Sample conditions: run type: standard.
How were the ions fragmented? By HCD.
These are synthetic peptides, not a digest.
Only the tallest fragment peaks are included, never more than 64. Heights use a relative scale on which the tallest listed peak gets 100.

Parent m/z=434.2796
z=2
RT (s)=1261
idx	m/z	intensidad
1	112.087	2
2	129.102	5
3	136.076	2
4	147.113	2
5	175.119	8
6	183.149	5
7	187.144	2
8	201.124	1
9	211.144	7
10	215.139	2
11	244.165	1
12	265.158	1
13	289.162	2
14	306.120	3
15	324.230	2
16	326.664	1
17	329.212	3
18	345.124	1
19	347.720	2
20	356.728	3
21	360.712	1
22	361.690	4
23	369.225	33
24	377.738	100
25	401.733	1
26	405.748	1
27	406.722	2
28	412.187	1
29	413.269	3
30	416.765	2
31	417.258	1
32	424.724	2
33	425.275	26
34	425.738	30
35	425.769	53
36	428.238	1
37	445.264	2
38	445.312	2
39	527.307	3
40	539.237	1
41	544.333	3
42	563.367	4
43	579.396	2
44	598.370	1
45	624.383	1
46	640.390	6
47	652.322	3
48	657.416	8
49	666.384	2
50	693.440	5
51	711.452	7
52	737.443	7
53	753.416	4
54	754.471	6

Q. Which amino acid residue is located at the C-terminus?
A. Arginine, R.

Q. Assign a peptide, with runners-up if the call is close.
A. IPLVRNR (very strong, 99%)

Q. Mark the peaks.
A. 112.09 is imm(R-NH3), 175.12 is y1, 183.15 is a2, 211.14 is b2, 289.16 is y2, 324.23 is b3, 329.21 is y5^2+, 369.23 is y6-NH3^2+, 377.74 is y6^2+, 425.28 is precursor-H2O^2+, 425.77 is precursor-NH3^2+, 428.24 is y3-NH3, 445.26 is y3, 527.31 is y4-NH3, 544.33 is y4, 579.40 is b5, 640.39 is y5-NH3, 657.42 is y5, 693.44 is b6, 737.44 is y6-NH3, 754.47 is y6

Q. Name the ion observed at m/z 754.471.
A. You are looking at y6 at m/z 754.471, which corresponds to the last 6 residues (PLVRNR), charge 1+.

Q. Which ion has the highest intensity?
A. The identity of the m/z 377.738 peak is y6^2+: the last 6 residues (PLVRNR), charge 2+.

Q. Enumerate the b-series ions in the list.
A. b2, b3, b5 and b6.